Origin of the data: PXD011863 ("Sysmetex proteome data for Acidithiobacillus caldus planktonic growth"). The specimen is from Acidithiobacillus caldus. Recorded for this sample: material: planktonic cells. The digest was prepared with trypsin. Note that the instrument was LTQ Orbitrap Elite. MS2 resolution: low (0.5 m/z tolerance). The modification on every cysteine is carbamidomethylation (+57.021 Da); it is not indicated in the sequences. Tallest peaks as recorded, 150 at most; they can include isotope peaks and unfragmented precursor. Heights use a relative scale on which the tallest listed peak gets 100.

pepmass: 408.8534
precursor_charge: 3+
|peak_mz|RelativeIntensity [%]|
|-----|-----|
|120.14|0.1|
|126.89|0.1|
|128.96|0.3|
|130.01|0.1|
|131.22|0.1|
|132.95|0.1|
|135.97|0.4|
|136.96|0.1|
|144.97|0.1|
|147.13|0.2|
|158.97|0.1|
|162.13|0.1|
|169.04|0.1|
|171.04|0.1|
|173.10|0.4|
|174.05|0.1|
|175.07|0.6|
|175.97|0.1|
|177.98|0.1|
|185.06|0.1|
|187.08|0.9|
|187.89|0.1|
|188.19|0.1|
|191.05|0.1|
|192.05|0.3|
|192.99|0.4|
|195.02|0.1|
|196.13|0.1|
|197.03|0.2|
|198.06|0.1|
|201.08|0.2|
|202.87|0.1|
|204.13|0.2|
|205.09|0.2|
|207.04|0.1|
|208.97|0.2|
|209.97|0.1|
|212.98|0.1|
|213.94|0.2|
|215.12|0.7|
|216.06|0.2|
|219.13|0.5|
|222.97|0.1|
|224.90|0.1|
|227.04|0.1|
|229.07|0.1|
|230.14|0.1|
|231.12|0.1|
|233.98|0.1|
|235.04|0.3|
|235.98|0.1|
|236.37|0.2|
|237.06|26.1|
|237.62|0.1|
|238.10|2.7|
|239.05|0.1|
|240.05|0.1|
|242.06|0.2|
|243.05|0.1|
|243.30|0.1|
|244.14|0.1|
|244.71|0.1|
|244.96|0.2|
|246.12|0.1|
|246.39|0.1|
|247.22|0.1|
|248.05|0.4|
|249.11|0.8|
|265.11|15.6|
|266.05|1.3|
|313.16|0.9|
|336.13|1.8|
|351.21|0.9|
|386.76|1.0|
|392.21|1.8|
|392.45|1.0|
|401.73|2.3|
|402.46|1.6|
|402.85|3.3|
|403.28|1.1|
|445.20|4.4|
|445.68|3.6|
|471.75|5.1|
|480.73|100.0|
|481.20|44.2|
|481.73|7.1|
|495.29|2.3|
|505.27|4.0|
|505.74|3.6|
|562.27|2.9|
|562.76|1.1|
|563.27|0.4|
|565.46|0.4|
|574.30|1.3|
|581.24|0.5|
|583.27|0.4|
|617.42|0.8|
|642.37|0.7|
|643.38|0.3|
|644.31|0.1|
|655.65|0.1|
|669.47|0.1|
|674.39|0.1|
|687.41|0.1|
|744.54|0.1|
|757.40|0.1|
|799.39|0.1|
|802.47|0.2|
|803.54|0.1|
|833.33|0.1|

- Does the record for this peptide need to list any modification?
  No, none to report.

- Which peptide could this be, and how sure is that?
  1. TYASCFPHGGK [near certain, 99%]

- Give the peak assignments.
  495.29 (y5) | 401.73 (y7 2+ +CF) | 445.20 (y8 2+ +S) | 480.73 (y9 2+ +A) | 562.27 (y10 2+ +Y) | 265.11 (b2 +TY) | 471.75 (y9-H2O 2+) | 237.06 (a2) | 402.85 (precursor-H2O 3+)

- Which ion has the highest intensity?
  m/z 480.73 is due to y9 2+, that is, the last 9 residues (ASCFPHGGK), charge 2+.

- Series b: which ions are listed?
  b2.

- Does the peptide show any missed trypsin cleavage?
  None.

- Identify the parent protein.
  SoxAX cytochrome complex subunit A (BAE27_09495, A0A1E7YLZ3), residues 103 to 113 (not unique: other genes encoding it, 1).